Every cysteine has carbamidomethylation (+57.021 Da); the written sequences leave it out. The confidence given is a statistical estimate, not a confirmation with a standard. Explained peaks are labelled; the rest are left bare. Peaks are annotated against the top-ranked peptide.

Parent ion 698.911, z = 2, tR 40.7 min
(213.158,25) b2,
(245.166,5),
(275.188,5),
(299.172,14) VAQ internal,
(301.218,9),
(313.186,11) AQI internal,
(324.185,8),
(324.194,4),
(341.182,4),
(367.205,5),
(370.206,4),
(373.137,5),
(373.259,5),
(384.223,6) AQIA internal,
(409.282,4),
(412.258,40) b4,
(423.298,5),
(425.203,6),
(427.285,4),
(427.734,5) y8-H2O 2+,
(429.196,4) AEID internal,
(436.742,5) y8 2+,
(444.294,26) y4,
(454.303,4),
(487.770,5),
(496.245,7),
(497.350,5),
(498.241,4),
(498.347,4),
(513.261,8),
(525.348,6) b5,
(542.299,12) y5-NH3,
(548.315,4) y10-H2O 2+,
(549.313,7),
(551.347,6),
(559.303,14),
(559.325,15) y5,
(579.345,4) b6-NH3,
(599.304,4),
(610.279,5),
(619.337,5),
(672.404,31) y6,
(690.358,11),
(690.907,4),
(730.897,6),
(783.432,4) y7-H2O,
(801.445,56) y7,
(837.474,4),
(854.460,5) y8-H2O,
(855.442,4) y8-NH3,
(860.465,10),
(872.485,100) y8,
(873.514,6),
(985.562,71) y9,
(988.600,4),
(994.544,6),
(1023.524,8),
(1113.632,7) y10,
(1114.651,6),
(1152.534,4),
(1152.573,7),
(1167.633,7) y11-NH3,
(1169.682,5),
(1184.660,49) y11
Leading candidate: IVAQIAEIDGLVR [almost certain]
Mods: none | Calculated mass: 1395.8086 Da | Explained intensity: 69% | Bonds covered: 8 of 12 | Protein match: Methyl-accepting chemotaxis protein (CCNA_02940, A0A0H3CDH7) | Observed mass: 1395.807 Da | Residues the ladder does not order: I1-V2, G10-R13

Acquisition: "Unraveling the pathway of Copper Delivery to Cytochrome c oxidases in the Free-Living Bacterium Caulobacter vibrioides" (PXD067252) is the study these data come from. This sample is of Caulobacter vibrioides NA1000 origin. Sample conditions: strain: NA1000; material: whole cells. Proteins were proteolysed with trypsin. MS instrument: timsTOF Pro.